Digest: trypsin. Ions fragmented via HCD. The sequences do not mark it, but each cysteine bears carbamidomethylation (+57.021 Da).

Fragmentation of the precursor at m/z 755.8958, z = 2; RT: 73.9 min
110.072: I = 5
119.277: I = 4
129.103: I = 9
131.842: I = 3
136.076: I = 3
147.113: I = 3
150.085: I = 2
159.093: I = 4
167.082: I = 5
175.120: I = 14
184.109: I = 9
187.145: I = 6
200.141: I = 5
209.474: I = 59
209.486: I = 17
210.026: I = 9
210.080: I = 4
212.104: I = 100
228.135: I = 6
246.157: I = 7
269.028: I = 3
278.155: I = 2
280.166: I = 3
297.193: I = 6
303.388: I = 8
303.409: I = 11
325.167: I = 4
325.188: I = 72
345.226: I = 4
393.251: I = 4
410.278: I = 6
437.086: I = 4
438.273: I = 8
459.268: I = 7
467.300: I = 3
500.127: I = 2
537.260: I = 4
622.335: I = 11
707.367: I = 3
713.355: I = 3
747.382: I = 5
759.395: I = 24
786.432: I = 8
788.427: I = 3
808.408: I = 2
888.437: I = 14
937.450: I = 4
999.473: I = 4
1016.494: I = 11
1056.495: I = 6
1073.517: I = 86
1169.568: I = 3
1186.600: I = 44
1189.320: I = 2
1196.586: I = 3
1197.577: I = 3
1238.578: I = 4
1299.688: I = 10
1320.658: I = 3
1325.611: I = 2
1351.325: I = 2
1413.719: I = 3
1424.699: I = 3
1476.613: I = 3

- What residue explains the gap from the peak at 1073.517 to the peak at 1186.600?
  The spacing of 113.083 matches leucine or isoleucine (L/I), whose residue mass is 113.084.

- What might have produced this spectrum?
  PNIIGQEHYNVAR - 0.99

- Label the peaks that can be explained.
  y1 (175.12) | y2 (246.16) | y3 (345.23) | y4 (459.27) | y5 (622.34) | y6 (759.40) | y7 (888.44) | y8 (1016.49) | y9 (1073.52) | y9 2+ (537.26) | y10 (1186.60) | y11 (1299.69) | y12 (1413.72) | y12 2+ (707.37) | b2 (212.10) | b3 (325.19) | b4 (438.27) | y8-NH3 (999.47) | y9-NH3 (1056.50) | y10-NH3 (1169.57) | a2 (184.11) | a3 (297.19) | a4 (410.28) | parent-NH3 2+ (747.38) | internal NI-CO (200.14) | internal NI (228.14) | immonium H (110.07) | immonium Y (136.08)

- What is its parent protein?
  ATP synthase subunit beta, mitochondrial (ATPsynbeta, Q05825), residues 387 to 399 (not unique: other genes encoding it, 1).

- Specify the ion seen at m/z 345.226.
  The m/z 345.226 peak is y3, meaning the last 3 residues (VAR), charge 1+.